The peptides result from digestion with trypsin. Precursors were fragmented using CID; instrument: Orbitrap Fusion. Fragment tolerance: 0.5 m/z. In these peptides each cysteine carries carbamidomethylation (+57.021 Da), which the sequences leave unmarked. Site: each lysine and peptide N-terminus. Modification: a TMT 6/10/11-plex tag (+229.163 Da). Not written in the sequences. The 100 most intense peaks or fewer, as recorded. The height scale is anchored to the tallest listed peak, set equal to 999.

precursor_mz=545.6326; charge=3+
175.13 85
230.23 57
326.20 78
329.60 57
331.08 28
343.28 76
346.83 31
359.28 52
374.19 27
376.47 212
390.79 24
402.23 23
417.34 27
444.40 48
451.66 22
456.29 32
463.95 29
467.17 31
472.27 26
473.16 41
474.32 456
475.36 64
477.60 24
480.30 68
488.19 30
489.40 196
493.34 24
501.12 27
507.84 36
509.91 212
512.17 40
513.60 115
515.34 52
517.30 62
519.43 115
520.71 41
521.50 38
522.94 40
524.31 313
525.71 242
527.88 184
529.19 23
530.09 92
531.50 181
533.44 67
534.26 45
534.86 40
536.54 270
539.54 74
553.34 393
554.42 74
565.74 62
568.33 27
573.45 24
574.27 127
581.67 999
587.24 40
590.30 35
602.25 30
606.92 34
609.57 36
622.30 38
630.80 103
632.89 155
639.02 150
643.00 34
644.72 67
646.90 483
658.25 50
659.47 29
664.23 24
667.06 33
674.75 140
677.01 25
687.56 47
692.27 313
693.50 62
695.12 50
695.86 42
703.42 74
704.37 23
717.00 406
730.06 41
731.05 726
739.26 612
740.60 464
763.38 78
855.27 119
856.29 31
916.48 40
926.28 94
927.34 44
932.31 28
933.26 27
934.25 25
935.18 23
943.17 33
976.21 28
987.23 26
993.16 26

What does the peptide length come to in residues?
Length: 12 residues.

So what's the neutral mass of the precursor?
The neutral mass is 1633.876 Da, from (m/z − 1.00728) × 3.

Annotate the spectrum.
175.13 -> y1, 343.28 -> y3, 359.28 -> b1, 474.32 -> b2, 475.36 -> b2 13C, 517.30 -> a3, 553.34 -> y5, 554.42 -> y5 13C, 581.67 -> y10^2+, 639.02 -> y11^2+, 646.90 -> b9^2+, 692.27 -> b4, 731.05 -> b11^2+, 855.27 -> b5, 856.29 -> b5 13C, 926.28 -> b6, 927.34 -> b6 13C

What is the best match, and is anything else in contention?
EDAFYARPLPAR
Reliability: 99%

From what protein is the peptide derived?
Membrane-bound acylglycerophosphatidylinositol O-acyltransferase MBOAT7 (MBOAT7, Q96N66), residues 219 to 230.

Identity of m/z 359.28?
m/z 359.28 is labelled b1, which refers to the first residue (E), charge 1+.

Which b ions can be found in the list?
b1, b2, b4, b5, b6, b9 and b11.

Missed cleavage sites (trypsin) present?
No missed cleavages.